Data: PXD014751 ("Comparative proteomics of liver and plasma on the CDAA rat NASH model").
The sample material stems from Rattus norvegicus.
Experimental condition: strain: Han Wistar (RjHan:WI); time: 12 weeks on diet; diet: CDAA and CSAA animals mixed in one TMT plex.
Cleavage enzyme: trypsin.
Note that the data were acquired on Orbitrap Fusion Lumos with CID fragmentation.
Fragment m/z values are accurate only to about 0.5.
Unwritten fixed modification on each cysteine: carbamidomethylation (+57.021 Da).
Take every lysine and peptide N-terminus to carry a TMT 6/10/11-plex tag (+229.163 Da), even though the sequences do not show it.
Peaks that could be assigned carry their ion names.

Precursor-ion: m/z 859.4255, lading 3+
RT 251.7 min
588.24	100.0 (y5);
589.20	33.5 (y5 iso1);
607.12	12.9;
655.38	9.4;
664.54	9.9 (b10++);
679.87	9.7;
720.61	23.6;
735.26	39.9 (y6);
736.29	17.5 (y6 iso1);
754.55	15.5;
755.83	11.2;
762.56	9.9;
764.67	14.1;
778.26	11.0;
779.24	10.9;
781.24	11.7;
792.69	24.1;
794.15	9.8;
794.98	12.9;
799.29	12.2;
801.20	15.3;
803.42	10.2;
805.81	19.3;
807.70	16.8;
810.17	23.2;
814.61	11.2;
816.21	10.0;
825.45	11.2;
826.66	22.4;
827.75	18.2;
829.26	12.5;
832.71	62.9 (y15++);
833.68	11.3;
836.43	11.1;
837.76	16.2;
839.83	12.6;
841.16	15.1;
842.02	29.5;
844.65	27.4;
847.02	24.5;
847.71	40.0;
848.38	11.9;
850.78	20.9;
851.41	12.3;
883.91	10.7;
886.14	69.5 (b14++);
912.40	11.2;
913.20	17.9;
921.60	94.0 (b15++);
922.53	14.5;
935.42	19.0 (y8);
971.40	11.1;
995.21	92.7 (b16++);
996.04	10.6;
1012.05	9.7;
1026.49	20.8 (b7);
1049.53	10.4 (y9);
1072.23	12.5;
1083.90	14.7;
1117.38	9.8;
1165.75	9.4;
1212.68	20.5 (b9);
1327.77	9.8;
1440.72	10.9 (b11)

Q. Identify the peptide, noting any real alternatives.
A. DILQDVLDADLSNEAFPFSTH
Confidence in the match: very strong

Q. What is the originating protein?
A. Sarcosine dehydrogenase, mitochondrial (Sardh, Q64380), residues 693 to 713.